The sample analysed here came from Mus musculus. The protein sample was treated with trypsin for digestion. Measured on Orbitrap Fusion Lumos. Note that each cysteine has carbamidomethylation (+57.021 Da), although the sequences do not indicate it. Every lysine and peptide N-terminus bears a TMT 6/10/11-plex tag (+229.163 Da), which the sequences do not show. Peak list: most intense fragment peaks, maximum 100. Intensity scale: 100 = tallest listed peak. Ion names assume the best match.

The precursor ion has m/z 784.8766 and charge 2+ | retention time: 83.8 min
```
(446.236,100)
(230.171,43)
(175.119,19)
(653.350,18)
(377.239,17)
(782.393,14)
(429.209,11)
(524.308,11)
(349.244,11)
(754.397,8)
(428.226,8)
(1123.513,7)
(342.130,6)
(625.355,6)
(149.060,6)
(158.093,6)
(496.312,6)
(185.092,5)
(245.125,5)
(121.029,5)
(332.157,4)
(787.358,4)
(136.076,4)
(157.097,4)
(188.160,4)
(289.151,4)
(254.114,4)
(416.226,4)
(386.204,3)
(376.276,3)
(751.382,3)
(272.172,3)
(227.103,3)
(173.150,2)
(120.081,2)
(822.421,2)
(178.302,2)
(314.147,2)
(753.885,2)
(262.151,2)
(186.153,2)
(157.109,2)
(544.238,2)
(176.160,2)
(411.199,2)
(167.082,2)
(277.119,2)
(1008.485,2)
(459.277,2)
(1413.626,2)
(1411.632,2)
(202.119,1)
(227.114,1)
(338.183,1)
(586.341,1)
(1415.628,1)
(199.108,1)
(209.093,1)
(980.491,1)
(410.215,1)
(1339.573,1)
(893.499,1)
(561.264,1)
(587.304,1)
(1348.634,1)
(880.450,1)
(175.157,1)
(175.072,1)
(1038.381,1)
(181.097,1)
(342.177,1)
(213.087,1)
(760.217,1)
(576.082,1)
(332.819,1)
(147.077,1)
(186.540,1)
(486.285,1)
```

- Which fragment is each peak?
  175.12 (y1 +R), 262.15 (y2 +S), 446.24 (y4 +PS), 561.26 (y5 +D), 787.36 (y7 +PE), 377.24 (b1 +F), 524.31 (b2 +F), 653.35 (b3 +E), 782.39 (b4 +E), 1008.49 (b6 +PE), 1123.51 (b7 +D), 157.11 (y1-H2O), 158.09 (y1-NH3), 245.13 (y2-NH3), 332.16 (y3-NH3), 428.23 (y4-H2O), 429.21 (y4-NH3), 544.24 (y5-NH3), 349.24 (a1), 496.31 (a2), 625.36 (a3), 754.40 (a4), 980.49 (a6), 147.08 (int(SS-CO)), 157.10 (int(PS-CO)), 167.08 (int(PS-H2O)), 175.07 (int(SS)), 185.09 (int(PS)), 199.11 (int(EP-CO)), 209.09 (int(EP-H2O)), 213.09 (int(DP)), 227.10 (int(EP)), 277.12 (int(FE)), 342.13 (int(PED)), 120.08 (immonium F), 230.17 (cleaved tag)

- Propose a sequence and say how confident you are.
  1. FFEEPEDPSSR | high, 99%

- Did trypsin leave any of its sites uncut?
  Missed sites: 0.

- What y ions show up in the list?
  y1, y2, y4, y5 and y7.

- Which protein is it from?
  Serine/threonine-protein phosphatase 2A 55 kDa regulatory subunit B delta isoform (Ppp2r2d, Q925E7), residues 274 to 284.